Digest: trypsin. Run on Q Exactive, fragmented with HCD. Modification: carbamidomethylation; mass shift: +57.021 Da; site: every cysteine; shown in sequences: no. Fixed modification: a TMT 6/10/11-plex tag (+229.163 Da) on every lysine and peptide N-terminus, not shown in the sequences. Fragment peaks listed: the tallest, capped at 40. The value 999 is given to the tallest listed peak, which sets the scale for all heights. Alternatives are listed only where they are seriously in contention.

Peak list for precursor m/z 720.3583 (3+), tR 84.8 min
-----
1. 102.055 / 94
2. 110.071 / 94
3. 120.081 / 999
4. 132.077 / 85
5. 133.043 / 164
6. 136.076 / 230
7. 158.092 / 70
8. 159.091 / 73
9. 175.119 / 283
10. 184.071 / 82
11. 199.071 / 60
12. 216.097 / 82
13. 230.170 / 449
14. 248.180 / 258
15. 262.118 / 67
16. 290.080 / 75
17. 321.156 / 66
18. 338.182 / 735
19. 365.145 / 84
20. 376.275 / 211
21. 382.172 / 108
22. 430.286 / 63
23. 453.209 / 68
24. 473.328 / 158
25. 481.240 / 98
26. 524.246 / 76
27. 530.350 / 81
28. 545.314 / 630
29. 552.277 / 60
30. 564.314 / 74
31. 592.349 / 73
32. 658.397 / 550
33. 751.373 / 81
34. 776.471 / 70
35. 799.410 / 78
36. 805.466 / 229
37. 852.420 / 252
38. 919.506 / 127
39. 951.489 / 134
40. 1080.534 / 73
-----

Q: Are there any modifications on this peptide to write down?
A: No, there is none to report.

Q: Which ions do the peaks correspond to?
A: 175.119 is y(1); 338.182 is y(2); 453.209 is y(3); 524.246 is y(4); 751.373 is y(6); 852.420 is y(7); 951.489 is y(8); 1080.534 is y(9); 430.286 is b(2); 545.314 is b(3); 658.397 is b(4); 805.466 is b(5); 919.506 is b(6); 158.092 is y(1)-NH3; 321.156 is y(2)-NH3; 216.097 is internal TN; 262.118 is internal FN; 290.080 is internal CE; 102.055 is imm(E); 120.081 is imm(F); 133.043 is imm(C(cam)); 136.076 is imm(Y); 230.170 is cleaved tag

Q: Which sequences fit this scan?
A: SLDLFNCEVTNLADYR - 0.99

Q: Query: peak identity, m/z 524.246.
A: The ion y(4) gives the peak at m/z 524.246; it corresponds to the last 4 residues (ADYR), charge 1+.